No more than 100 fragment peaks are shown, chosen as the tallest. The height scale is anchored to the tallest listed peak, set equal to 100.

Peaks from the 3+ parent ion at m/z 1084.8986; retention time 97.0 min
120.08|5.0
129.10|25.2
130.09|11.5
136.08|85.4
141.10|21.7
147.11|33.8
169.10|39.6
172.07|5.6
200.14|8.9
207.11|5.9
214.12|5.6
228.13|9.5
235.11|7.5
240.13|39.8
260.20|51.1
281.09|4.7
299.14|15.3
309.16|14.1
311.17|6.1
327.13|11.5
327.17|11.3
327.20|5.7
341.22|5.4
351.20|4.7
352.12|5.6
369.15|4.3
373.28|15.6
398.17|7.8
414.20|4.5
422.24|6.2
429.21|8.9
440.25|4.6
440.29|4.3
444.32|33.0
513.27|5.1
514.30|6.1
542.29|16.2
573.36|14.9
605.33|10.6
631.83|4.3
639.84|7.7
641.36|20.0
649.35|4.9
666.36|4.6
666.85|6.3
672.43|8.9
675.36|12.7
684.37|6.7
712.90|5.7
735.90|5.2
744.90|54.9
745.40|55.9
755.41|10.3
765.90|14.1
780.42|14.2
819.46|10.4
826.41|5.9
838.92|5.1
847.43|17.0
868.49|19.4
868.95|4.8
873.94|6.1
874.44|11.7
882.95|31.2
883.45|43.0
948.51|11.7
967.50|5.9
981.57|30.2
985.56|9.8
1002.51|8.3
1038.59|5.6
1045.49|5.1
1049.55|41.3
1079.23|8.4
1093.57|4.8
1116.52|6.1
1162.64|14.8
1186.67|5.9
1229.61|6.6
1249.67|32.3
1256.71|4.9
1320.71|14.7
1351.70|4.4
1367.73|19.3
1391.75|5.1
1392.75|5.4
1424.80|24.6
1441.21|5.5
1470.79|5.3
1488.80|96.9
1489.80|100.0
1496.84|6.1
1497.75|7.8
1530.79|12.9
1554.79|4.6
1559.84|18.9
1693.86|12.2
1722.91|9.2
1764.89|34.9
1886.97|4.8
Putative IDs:
1) KGGGEIVNLLGNGSAYYAPAASLTEM[Oxidation]VEAILK (confidence 0.99)
Theoretical neutral mass: 3251.6748 Da
Mass error: -0.2 ppm
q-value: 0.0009
Fragment assignments: 147.11 y1, 260.20 y2, 373.28 y3, 444.32 y4, 573.36 y5, 672.43 y6, 819.46 y7, 948.51 y8, 1049.55 y9, 1162.64 y10, 1249.67 y11, 1320.71 y12, 1391.75 y13, 1488.80 y14, 744.90 y14²⁺, 1559.84 y15, 780.42 y15²⁺, 1722.91 y16, 429.21 b5, 542.29 b6, 641.36 b7, 755.41 b8, 868.49 b9, 981.57 b10, 1038.59 b11, 605.33 b13²⁺, 1367.73 b15, 684.37 b15²⁺, 1530.79 b16, 765.90 b16²⁺, 1693.86 b17, 847.43 b17²⁺, 1764.89 b18, 882.95 b18²⁺, 1002.51 b21²⁺, 129.10 y1-H2O, 130.09 y1-NH3, 985.56 y9-CH4SO, 1256.71 y12-CH4SO, 1424.80 y14-CH4SO, 1470.79 y14-H2O, 712.90 y14-CH4SO²⁺, 735.90 y14-H2O²⁺, 169.10 b2-NH3, 639.84 b14-H2O²⁺, 675.36 b15-H2O²⁺, 838.92 b17-NH3²⁺, 873.94 b18-H2O²⁺, 874.44 b18-NH3²⁺, 1093.57 b23-H2O²⁺, 514.30 a6, 172.07 internal GN, 200.14 internal NL-CO, 207.11 internal AY-CO, 214.12 internal VN, 228.13 internal NL, 235.11 internal AY, 240.13 internal APA, 299.14 internal YY-CO, 311.17 internal APAA, 327.13 internal YY, 327.17 internal PAAS, 327.20 internal IVN, 341.22 internal NLL, 398.17 internal AYY, 440.25 internal PAASL, 440.29 internal IVNL, 136.08 immonium Y, 745.40 y14²⁺ 13C, 883.45 b18²⁺ 13C, 1392.75 y13 13C, 1489.80 y14 13C

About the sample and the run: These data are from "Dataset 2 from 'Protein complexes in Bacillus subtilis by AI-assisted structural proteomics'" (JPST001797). Origin (species): Bacillus subtilis subsp. subtilis str. 168. The protein sample was treated with trypsin for digestion. Spectra from Q Exactive HF.